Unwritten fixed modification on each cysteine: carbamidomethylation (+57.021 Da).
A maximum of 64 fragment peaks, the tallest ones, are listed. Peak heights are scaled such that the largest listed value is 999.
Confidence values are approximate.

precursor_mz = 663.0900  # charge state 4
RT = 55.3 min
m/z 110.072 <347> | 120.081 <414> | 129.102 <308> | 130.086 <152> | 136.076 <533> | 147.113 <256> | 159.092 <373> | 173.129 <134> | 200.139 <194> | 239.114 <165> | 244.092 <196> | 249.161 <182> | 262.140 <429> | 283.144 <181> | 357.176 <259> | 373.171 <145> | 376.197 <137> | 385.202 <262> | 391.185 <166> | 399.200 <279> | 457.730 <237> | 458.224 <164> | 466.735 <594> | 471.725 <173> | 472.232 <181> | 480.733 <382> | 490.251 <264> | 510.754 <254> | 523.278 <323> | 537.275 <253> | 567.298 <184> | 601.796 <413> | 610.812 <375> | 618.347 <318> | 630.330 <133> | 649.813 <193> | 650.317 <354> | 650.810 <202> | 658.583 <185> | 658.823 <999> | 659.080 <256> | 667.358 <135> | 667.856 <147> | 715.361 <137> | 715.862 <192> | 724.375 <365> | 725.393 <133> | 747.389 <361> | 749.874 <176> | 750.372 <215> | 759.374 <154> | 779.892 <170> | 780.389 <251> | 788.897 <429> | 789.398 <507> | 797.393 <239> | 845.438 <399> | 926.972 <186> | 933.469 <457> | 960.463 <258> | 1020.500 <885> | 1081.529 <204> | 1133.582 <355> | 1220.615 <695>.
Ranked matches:
* HTKGPEFYLENISLSWEKVEDK (confidence 0.90)
Chemical formula: C121H181N29O38
Mass error: +7.0 ppm
Backbone bonds with an ion: 16 of 21
Species: Homo sapiens
Precursor neutral mass: 2648.331 Da
Order not fixed by the main ion series: H1-T2, K3-F7
Peak assignments: 658.823 (b11^2+); 1020.500 (y8); 1220.615 (y10); 136.076 (imm. Y); 789.398 (y13^2+ M+1); 933.469 (y7); 262.140 (y2); 788.897 (y13^2+); 120.081 (imm. F); 601.796 (b10^2+); 845.438 (y14^2+); 480.733 (b8^2+); 610.812 (y10^2+); 159.092 (imm. W); 724.375 (y12^2+); 747.389 (y6); 1133.582 (y9); 650.317 (internal-PEFYL); 110.072 (imm. H); 618.347 (y5); 129.102 (y1-H2O); 399.200 (b7^2+); 490.251 (y4); 357.176 (internal-LEN); 960.463 (b8); 147.113 (y1); 510.754 (y8^2+); 537.275 (b9^2+); 780.389 (y13-NH3^2+); 797.393 (b7); 750.372 (b13-H2O^2+ M+1); 244.092 (internal-EN); 649.813 (b11-H2O^2+); 715.862 (y12-NH3^2+); 926.972 (y15^2+); 658.583 (prec-H2O^4+); 567.298 (y9^2+); 749.874 (b13-H2O^2+); 471.725 (b8-H2O^2+); 779.892 (y13-H2O^2+); 391.185 (y3); 239.114 (b2); 130.086 (y1-NH3); 667.856 (y11^2+ M+1); 373.171 (y3-H2O); 715.361 (b12^2+); 667.358 (y11^2+)

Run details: Organism(s): Homo sapiens. Digestion: trypsin. Fragmentation was carried out by HCD.